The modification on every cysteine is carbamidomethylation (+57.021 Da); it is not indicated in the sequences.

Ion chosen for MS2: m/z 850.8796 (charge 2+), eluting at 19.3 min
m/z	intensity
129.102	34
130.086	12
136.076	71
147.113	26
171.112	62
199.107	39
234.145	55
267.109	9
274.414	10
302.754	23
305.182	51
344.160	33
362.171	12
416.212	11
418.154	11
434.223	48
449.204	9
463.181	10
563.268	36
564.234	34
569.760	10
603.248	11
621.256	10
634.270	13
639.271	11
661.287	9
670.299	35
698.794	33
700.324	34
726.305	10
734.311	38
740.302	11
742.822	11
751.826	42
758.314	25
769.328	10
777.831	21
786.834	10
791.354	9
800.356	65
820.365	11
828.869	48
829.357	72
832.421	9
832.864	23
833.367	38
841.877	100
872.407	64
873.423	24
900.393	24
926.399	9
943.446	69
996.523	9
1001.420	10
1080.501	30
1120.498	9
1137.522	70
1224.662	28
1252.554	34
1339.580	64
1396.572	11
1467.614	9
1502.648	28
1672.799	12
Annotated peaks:
y1	147.11
y2	234.15
y3	305.18
y4	434.22
y5	563.27
y6	700.32
y8	872.41
y9	943.45
y10	1080.50
y11	1137.52
y12	1252.55
y13	1339.58
y13^2	670.30
y14	1502.65
y14^2	751.83
y15^2	800.36
b2	199.11
b3	362.17
b4	449.20
b5	564.23
b6	621.26
b7	758.31
b8	829.36
b9	900.39
b10	1001.42
b11^2	569.76
b12^2	634.27
b13	1396.57
b13^2	698.79
b14	1467.61
b14^2	734.31
b15^2	777.83
y1-H2O	129.10
y1-NH3	130.09
y4-H2O	416.21
y13-H2O^2	661.29
y14-H2O^2	742.82
y15-H2O^2	791.35
b3-H2O	344.16
b6-H2O	603.25
b7-H2O	740.30
b11-H2O	1120.50
a2	171.11
prec-H2O^2	841.88
int. HE	267.11
int. PYSD	463.18
Y immonium	136.08
Proposed sequence: TPYSDGHAATHEEASK
Confidence in the match: 99%
Next best: none found
Mods: none | Chemical formula: C71H105N21O28 | Calculated mass: 1699.7438 Da | Backbone bonds with an ion: 15 of 15 | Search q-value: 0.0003 | Residues the ladder does not order: none

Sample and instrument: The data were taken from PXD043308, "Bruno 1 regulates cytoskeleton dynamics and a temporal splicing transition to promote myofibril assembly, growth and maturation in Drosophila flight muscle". Source organism: Drosophila melanogaster. Sample details: material: flight muscle. The digestion used trypsin. MS2 spectra: HCD, acquired on Q Exactive HF.